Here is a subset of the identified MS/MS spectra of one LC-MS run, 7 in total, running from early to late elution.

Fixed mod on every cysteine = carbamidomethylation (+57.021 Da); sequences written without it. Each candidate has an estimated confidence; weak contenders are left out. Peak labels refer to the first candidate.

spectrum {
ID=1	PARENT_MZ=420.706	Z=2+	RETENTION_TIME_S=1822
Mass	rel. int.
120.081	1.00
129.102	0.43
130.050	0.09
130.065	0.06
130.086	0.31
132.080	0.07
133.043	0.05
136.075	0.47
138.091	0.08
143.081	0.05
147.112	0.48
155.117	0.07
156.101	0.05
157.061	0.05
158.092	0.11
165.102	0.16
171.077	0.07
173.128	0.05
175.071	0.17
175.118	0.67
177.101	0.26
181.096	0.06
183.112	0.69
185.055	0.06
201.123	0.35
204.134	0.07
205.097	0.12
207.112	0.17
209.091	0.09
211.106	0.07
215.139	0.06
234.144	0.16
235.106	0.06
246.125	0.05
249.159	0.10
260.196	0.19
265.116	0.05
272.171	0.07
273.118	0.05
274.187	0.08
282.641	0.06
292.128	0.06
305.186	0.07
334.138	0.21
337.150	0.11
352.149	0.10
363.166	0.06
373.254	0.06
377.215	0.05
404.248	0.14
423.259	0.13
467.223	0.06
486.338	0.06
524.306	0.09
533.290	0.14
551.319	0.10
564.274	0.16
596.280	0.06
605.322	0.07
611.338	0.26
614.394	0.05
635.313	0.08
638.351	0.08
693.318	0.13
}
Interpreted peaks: {"120.081": "imm F", "129.102": "y1-H2O", "130.086": "y1-NH3", "147.112": "y1", "175.071": "a2", "185.055": "b2-H2O", "234.144": "y2", "292.128": "internal-SFG", "404.248": "y4", "551.319": "y5", "638.351": "y6"}
Putative peptide: DSSFGLSK
Confidence: secure, 99%
Backbone bonds with an ion: 5 of 7 | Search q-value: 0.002 | Source protein: Phosphatidylinositol 4-phosphate 3-kinase C2 domain-containing subunit alpha (Pik3c2a, Q61194)

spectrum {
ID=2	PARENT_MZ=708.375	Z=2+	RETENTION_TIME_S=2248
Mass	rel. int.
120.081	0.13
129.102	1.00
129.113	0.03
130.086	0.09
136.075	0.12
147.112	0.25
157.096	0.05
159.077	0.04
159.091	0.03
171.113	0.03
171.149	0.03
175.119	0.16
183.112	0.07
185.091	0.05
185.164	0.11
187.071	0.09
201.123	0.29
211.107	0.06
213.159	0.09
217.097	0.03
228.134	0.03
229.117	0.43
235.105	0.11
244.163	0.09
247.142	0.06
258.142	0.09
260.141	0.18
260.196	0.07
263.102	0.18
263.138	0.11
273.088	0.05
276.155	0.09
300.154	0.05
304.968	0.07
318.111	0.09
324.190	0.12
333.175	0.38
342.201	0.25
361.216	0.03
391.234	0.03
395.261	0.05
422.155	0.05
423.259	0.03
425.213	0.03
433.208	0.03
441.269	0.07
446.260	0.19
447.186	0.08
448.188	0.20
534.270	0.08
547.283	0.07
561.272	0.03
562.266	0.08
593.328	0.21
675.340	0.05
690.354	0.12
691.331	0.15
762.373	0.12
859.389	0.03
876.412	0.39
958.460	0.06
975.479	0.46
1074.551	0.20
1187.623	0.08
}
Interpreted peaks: {"129.113": "imm R", "175.119": "y1", "201.123": "a2", "211.107": "b2-H2O", "229.117": "b2", "324.190": "b3-H2O", "342.201": "b3", "361.216": "y3", "423.259": "b4-H2O", "441.269": "b4", "547.283": "y5", "675.340": "y6", "762.373": "y7", "859.389": "y8-NH3", "876.412": "y8", "958.460": "y9-NH3", "975.479": "y9", "1074.551": "y10", "1187.623": "y11"}
Putative peptide: EVLVVNSQGEVSR
Confidence: secure, 99%
Backbone bonds with an ion: 9 of 12 | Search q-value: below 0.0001 | Source protein: Bromodomain PHD finger transcription factor (Bptf, A2A654)

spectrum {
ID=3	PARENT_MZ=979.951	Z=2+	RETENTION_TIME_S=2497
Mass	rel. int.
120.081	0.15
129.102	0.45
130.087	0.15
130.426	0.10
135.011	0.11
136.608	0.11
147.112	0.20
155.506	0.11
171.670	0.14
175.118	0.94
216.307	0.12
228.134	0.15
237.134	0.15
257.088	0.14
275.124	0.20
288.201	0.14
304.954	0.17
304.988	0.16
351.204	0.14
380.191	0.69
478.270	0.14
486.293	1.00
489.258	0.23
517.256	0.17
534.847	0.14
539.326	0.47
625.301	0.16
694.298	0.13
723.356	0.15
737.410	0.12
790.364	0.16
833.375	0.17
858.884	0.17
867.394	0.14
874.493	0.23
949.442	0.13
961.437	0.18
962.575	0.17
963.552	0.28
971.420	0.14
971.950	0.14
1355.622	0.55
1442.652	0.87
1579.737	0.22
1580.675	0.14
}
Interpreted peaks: {"120.081": "imm F", "175.118": "y1", "380.191": "b3", "489.258": "a4", "517.256": "b4", "625.301": "y5", "790.364": "y13++", "833.375": "b7", "858.884": "y14++", "1355.622": "y11", "1442.652": "y12", "1579.737": "y13"}
Putative peptide: LEHHSTQMQELFSSER
Confidence: probable, 90%
Backbone bonds with an ion: 7 of 15 | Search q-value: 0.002 | Source protein: Kinesin-like protein KIF15 (Kif15, Q6P9L6)

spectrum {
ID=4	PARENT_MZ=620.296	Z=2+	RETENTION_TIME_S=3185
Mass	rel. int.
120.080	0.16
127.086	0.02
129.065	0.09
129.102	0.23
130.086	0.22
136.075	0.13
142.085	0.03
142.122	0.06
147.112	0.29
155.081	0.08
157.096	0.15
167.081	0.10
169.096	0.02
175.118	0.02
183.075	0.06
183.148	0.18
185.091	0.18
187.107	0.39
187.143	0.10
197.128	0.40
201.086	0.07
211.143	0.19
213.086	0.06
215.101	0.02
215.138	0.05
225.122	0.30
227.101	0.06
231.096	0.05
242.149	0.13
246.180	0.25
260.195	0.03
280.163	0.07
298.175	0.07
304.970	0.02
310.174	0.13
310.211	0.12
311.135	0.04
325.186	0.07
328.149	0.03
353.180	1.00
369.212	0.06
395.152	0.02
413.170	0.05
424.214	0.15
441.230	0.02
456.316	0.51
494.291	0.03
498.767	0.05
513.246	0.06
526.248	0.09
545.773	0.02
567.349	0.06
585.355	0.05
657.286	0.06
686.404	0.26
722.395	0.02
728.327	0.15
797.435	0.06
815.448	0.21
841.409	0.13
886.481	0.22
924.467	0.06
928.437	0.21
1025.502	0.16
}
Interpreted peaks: {"129.102": "y1-H2O", "130.086": "y1-NH3", "136.075": "imm Y", "147.112": "y1", "187.107": "a2", "215.101": "b2", "280.163": "internal-PSL-H2O", "298.175": "internal-PSL", "310.174": "y2", "369.212": "internal-PSLA", "513.246": "y9++", "526.248": "y4", "657.286": "y5", "728.327": "y6", "841.409": "y7", "928.437": "y8", "1025.502": "y9"}
Putative peptide: DVPSLAMSEYK
Confidence: secure, 99%
Backbone bonds with an ion: 8 of 10 | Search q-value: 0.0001 | Source protein: Protein TASOR 2 (Tasor2, Q5DTT3)

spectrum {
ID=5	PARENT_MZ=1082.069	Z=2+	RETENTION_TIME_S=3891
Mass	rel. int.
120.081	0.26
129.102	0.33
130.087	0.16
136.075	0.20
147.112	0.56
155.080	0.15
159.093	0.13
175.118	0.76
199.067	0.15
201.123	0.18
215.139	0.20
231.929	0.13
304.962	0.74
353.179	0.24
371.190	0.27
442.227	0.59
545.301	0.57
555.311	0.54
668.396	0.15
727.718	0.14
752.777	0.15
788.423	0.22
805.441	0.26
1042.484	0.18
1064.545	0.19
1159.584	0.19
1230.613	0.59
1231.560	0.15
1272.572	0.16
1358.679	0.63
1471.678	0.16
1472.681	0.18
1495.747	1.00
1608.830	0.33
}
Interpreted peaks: {"175.118": "y1", "215.139": "a2", "353.179": "b3-H2O", "371.190": "b3", "442.227": "b4", "545.301": "y4", "555.311": "b5", "668.396": "b6", "788.423": "y6", "805.441": "b7", "1159.584": "y9", "1230.613": "y10", "1358.679": "y11", "1495.747": "y12", "1608.830": "y13"}
Putative peptide: ELQALLHQAIEEKDQEIR
Confidence: secure, 99%
Backbone bonds with an ion: 10 of 17 | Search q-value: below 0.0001 | Source protein: Mitogen-activated protein kinase kinase kinase 5 (Map3k5, O35099)

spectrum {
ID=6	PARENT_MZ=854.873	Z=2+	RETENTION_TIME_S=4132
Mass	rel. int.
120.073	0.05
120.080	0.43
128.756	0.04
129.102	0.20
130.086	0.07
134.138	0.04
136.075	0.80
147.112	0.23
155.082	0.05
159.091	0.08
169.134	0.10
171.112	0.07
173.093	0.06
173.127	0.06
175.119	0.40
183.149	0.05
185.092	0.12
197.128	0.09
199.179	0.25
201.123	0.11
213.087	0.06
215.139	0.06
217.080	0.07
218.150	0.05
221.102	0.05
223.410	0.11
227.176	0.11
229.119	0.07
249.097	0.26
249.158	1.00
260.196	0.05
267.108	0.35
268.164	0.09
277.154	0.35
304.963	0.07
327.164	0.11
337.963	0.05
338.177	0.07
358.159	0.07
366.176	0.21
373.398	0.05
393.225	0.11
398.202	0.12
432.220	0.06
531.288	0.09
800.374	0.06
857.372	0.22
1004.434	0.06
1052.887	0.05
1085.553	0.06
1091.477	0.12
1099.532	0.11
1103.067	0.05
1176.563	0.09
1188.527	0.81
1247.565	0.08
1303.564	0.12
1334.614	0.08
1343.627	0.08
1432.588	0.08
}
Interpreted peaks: {"120.080": "imm F", "136.075": "imm Y", "175.119": "y1", "185.092": "internal-PS", "213.087": "internal-DP", "249.158": "a2", "277.154": "b2", "358.159": "internal-IED", "393.225": "y3", "857.372": "y7", "1004.434": "y8", "1091.477": "y9", "1188.527": "y10", "1303.564": "y11", "1432.588": "y12"}
Putative peptide: YIEDPSFGYEDFAR
Confidence: secure, 99%
Backbone bonds with an ion: 8 of 13 | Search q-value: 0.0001 | Source protein: Sestrin-3 (Sesn3, Q9CYP7)

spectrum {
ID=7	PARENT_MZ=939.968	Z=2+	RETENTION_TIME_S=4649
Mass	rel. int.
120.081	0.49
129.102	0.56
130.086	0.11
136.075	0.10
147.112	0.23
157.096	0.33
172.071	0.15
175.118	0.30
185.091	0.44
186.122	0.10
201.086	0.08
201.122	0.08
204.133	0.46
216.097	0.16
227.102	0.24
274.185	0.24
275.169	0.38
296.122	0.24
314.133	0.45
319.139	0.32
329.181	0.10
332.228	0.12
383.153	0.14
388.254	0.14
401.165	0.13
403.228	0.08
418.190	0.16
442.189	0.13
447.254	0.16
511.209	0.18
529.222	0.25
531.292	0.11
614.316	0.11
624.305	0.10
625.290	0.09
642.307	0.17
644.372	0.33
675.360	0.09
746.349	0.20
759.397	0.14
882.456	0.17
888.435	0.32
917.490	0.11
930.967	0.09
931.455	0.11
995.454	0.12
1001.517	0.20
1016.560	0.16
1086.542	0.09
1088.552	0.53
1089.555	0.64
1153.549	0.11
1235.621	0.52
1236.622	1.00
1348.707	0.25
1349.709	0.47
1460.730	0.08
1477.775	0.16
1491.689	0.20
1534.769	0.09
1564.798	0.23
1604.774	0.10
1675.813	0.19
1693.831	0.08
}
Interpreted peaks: {"120.081": "imm F", "129.102": "y1-H2O", "130.086": "y1-NH3", "147.112": "y1", "186.122": "y2-H2O", "204.133": "y2", "275.169": "y3", "388.254": "y4", "746.349": "b12++", "882.456": "y15++", "930.967": "precursor-H2O++", "931.455": "precursor-NH3++", "1086.542": "b9", "1491.689": "b12", "1534.769": "y13", "1604.774": "b13", "1675.813": "b14"}
Putative peptide: DTKEEVLRDFEELAGK
Confidence: probable, 90%
Backbone bonds with an ion: 7 of 15 | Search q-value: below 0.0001 | Source protein: tRNA (guanine(6)-N(2))-methyltransferase THUMP3 (Thumpd3, P97770)

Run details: The sample was prepared from Mus musculus. Sample details: material: male germ cells; fraction: fraction 1. enzyme=trypsin. Data were collected with HCD fragmentation on Q Exactive HF.